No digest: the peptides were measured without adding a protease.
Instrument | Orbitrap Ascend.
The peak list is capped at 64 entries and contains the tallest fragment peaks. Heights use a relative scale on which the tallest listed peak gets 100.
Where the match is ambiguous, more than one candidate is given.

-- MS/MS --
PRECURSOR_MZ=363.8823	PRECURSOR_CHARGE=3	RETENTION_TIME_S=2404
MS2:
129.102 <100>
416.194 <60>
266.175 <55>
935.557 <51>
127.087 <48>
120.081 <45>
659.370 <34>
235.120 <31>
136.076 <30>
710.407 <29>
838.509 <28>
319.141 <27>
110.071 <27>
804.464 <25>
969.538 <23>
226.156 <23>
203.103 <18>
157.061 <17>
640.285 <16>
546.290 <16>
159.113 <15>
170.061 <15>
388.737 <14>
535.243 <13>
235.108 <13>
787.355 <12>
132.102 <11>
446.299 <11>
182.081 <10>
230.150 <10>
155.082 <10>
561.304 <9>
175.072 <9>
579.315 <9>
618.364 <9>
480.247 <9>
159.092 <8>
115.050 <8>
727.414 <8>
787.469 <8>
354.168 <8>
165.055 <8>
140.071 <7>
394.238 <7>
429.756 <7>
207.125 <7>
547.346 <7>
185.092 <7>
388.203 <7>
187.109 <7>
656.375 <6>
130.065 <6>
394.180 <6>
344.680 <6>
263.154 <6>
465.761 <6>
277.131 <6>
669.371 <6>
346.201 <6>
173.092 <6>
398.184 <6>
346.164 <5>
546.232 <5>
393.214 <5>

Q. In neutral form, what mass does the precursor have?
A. With 1.00728 as the proton mass, (m/z − 1.00728) × 3 = 1088.625 Da.

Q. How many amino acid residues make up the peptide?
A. 10 residues in total.

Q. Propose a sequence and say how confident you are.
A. GPPKYTKSVL
P(correct): 99%

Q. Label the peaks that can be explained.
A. 127.087 [a(2)], 132.102 [y(1)], 136.076 [immonium Y], 155.082 [b(2)], 393.214 [internal-KYT], 446.299 [y(4)], 480.247 [internal-YTKS], 547.346 [y(5)], 618.364 [internal-PKYTK], 710.407 [y(6)], 838.509 [y(7)], 935.557 [y(8)]

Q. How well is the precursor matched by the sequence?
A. Theoretical m/z = 363.8816, thus error = +1.9 ppm.

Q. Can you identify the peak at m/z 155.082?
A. What appears at m/z 155.082 is b(2), namely the first 2 residues (GP), charge 1+.

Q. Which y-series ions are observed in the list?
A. y1, y4, y5, y6, y7 and y8.

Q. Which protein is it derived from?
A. Peptidyl-prolyl cis-trans isomerase FKBP3 (FKBP3, Q00688), residues 107 to 116.